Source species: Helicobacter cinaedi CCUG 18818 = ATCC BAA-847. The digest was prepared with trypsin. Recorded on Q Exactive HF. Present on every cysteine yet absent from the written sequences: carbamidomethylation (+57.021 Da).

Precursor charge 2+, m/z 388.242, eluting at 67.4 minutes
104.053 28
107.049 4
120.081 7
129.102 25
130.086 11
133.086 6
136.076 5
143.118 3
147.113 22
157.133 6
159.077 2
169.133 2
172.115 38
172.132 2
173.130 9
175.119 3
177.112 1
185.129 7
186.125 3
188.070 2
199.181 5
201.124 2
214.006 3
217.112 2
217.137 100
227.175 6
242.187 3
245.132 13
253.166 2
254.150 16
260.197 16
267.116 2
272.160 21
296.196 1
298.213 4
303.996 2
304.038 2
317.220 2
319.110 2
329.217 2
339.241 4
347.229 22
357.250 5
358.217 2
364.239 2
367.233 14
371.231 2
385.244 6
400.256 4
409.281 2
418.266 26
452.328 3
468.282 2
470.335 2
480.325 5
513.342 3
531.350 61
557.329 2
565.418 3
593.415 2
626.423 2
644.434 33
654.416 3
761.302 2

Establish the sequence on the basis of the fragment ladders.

With m/z 388.242 and charge 2+, the precursor has a neutral mass of 774.469 Da.

In the y series, reading runs from the C-terminus and begins at water plus a proton (19.018):
y1 147.113: +128.095 = K
y2 260.197: +113.084 = L/I
y3 347.229: +87.032 = S
y4 418.266: +71.037 = A
y5 531.350: +113.084 = L/I
y6 644.434: +113.084 = L/I
What is left from the last y ion to MH+: 131.04 = M

The b series is read from the N-terminus and starts from a proton (1.007):
b2 245.132: +244.125 = possibly F + P, or L/I + M
b3 358.217: +113.085 = L/I

The matched peptide reads MLLASIK and has a calculated mass of 774.467 Da. These steps cannot tell L from I.

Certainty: secure, 99%
What each peak is:
* 147.113 = y1
* 260.197 = y2
* 347.229 = y3
* 418.266 = y4
* 531.350 = y5
* 644.434 = y6
* 245.132 = b2
* 358.217 = b3
* 129.102 = y1-H2O
* 130.086 = y1-NH3
* 242.187 = y2-H2O
* 329.217 = y3-H2O
* 400.256 = y4-H2O
* 201.124 = y4-NH3 2+
* 513.342 = y5-H2O
* 626.423 = y6-H2O
* 217.137 = a2
* 157.133 = int LA-CO
* 159.077 = int AS
* 185.129 = int LA
* 199.181 = int LL-CO
* 227.175 = int LL
* 254.150 = int LAS-H2O
* 272.160 = int LAS
* 298.213 = int LLA
* 385.244 = int LLAS
* 104.053 = M immonium